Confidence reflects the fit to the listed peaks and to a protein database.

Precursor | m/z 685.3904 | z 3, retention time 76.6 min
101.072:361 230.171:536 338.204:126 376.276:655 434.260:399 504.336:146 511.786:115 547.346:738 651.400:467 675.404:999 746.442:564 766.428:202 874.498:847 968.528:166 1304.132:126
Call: (tmt)-FGIQAQLVTTDFQK(tmt) 99%
Calculated monoisotopic mass: 2053.1614 Da
Mass error: -5.8 ppm
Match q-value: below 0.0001
From protein: Proteasome subunit beta (psmb3, Q7ZUJ8)
Residues: 28-41
Neutral mass: 2053.149 Da
Residues the ladder does not order: F1-G2, L7-V8
Matched peaks:
101.072,imm. Q
230.171,whole tag
376.276,y1
434.260,b2
504.336,y2
547.346,b3
651.400,y3
675.404,b4
746.442,b5
766.428,y4
874.498,b6
968.528,y6

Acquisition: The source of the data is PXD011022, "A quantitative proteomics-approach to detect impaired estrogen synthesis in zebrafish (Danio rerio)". Sampled organism(s): Danio rerio. Proteins were proteolysed with trypsin. MS instrument: Q Exactive.